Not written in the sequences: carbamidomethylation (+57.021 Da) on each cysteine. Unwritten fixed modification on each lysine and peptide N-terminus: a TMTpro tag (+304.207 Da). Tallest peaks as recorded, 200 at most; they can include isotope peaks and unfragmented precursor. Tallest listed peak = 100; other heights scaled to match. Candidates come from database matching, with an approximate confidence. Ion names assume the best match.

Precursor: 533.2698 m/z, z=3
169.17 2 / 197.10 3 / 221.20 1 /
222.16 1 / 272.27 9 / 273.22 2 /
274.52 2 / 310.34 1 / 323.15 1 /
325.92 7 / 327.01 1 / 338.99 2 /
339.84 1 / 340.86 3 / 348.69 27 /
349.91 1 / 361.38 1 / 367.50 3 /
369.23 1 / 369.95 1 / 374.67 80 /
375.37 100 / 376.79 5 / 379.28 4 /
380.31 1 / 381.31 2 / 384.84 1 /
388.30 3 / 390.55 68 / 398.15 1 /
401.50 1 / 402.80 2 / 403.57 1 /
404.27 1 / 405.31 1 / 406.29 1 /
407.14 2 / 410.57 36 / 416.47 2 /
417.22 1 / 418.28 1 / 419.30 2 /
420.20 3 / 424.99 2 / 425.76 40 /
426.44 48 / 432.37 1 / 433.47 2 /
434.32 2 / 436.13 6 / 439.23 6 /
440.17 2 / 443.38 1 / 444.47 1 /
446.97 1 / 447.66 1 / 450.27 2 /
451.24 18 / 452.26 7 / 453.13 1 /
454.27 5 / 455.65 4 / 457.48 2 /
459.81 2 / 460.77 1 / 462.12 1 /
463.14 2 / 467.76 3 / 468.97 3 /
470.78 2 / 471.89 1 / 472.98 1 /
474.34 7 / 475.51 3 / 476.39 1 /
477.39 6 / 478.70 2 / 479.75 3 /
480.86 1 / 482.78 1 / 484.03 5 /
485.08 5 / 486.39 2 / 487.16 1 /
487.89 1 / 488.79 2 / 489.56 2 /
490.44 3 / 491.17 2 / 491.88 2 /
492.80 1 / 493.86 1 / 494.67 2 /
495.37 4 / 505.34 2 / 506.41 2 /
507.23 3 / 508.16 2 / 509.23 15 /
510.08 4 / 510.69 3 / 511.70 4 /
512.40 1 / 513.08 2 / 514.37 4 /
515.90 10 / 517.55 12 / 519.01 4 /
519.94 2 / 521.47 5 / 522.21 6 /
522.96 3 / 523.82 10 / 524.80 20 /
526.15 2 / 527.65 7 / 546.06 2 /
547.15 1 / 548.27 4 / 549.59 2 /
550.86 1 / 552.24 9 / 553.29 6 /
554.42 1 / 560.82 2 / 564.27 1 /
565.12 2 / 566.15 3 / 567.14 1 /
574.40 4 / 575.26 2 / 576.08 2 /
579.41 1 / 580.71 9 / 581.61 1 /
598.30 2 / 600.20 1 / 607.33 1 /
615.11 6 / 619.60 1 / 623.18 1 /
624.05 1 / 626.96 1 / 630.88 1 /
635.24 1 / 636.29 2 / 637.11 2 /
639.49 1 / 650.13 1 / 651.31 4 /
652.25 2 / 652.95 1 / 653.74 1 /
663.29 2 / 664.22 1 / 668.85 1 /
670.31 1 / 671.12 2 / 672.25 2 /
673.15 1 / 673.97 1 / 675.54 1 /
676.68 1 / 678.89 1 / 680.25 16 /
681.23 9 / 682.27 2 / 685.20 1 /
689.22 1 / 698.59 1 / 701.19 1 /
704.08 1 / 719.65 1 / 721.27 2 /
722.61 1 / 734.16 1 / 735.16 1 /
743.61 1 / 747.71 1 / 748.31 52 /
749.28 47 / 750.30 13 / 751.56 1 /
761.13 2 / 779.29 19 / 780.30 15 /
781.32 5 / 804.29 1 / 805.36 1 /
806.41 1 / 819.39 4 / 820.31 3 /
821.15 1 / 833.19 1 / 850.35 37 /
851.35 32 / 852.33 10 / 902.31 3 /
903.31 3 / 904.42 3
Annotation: 272.27 y2, 552.24 y4, 651.31 y5, 748.31 y6, 374.67 y6++, 819.39 y7, 410.57 y7++, 517.55 y9++, 436.13 b1, 680.25 b3, 779.29 b4, 850.35 b5, 425.76 b5++, 523.82 b7++, 580.71 b8++, 454.27 y4-H3PO4, 451.24 y8-NH3++ or y8-H2O++, 681.23 b3 isotope
Leading candidate: MEDVAPVLS[Phospho]PR
Chance of being right: 0.99
Close rivals: none
Modifications: phosphorylation on S9
Calculated monoisotopic mass: 1596.7907 Da
Explained intensity: 33%
Bonds covered: 9 of 10
Species: Mus musculus
Measured neutral mass: 1596.788 Da
Stretches of unproven order: P10-R11

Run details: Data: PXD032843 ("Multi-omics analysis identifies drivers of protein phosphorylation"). Biological source: Mus musculus. Sample conditions: strain: Collaborative Cross strains (mixed in multiplex); material: kidney; treatment: fasted 6 hours; extract: Fe-NTA phosphopeptide enrichment; multiplexed samples: male and female mice of 58 Collaborative Cross strains plus pooled reference. The digestion used trypsin. The fragments were produced by CID. The fragment scans are low resolution (about ±0.5 m/z).